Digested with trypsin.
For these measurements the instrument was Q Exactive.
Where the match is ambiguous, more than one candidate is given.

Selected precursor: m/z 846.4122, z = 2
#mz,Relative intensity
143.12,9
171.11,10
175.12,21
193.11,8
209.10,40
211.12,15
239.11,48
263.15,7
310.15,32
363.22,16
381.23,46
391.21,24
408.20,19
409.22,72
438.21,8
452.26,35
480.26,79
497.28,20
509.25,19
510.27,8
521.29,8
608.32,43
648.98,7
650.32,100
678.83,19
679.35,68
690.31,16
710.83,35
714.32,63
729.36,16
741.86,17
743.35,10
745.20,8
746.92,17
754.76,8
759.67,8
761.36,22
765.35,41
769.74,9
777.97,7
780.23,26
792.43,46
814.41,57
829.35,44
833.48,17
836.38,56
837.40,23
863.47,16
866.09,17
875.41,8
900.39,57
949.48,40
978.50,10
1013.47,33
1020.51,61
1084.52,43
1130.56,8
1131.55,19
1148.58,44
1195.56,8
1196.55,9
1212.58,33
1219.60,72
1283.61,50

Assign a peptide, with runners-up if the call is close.
AVTHAQAIAN[Deamidated]GM[Oxidation]SFTR
Confidence in the match: 99%

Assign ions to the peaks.
y(6)-CH4SO 650.32
b(5) 480.26
y(12)-CH4SO 1219.60
b(4) 409.22
b(7) 679.35
y(6) 714.32
y(10)-CH4SO 1020.51
precursor-CH4SO^2 814.41
y(8) 900.39
y(12) 1283.61
internal TH 239.11
a(4) 381.23
b(8) 792.43
y(11)-CH4SO 1148.58
y(7) 829.35
y(10) 1084.52
b(6) 608.32
y(7)-CH4SO 765.35
y(9)-CH4SO 949.48
internal HA 209.10
a(5) 452.26
y(13)^2 710.83
y(9) 1013.47
y(11) 1212.58
internal THA 310.15
b(4)-H2O 391.21
precursor-H2O^2 837.40
y(14)^2 761.36
y(1) 175.12
y(13)-CH4SO^2 678.83
internal HAQA 408.20
y(14)-CH4SO^2 729.36
b(9) 863.47
internal TH-CO 211.12
b(2) 171.11
b(10) 978.50
a(2) 143.12
y(11)-NH3 1195.56
internal THAQ 438.21
y(4) 510.27

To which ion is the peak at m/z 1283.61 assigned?
At m/z 1283.61: y(12), corresponding to the last 12 residues (AQAIANGMSFTR), charge 1+.

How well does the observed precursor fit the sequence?
Calculated m/z 846.4121 implies an error of +0.1 ppm.